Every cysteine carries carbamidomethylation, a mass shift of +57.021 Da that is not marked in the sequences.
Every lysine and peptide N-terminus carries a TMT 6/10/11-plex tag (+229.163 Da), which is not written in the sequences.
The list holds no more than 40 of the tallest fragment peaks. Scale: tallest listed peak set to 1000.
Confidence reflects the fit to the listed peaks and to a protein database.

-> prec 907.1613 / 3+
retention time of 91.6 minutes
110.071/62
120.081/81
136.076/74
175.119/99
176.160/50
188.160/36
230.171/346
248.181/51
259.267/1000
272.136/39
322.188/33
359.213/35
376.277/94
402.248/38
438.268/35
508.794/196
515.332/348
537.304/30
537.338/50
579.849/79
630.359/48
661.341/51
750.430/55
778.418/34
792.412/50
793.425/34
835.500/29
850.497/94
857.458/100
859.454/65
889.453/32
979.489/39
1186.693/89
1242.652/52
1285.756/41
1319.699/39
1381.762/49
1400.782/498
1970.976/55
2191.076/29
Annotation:
175.119 y1 +R
402.248 y3 +LN
515.332 y4 +L
630.359 y5 +N(deam)
793.425 y6 +Y
979.489 y8 +GE
1319.699 y11 +VLQ
359.213 b1 +E
508.794 b5++
537.304 b6++ +G
1186.693 b7 +L
1285.756 b8 +V
1400.782 b9 +D
750.430 b10++ +V
272.136 y2-NH3
136.076 imm. Y
230.171 intact tag
Matches:
  EANKDGLVDVLQGEYN(deam)LLNR - 99%
Molecular formula: C113[13C]8H197N29[15N]2O39
Calculated monoisotopic mass: 2718.4594 Da
Error: +1.0 ppm
Explained intensity: 48%
Bond coverage: 13 of 19
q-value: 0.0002
From protein: Aldo-keto reductase IolS (iolS, P46336)
Protein positions: 164-183
Organism: Bacillus subtilis
Observed mass: 2718.462 Da
Order not fixed by the main ion series: A2-D5, L11-Q12, G13-E14, L18-N19

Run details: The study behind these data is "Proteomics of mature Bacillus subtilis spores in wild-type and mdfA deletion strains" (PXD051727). Organism: Bacillus subtilis PY79. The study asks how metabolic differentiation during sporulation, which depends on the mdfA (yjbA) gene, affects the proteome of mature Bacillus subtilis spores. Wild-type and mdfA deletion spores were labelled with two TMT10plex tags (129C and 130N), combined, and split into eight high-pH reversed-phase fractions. Recorded for this sample: strain: PY79; material: mature spores; extract: high pH reversed-phase peptide fraction; fraction: 3. Protease: trypsin. Instrument = Orbitrap Fusion.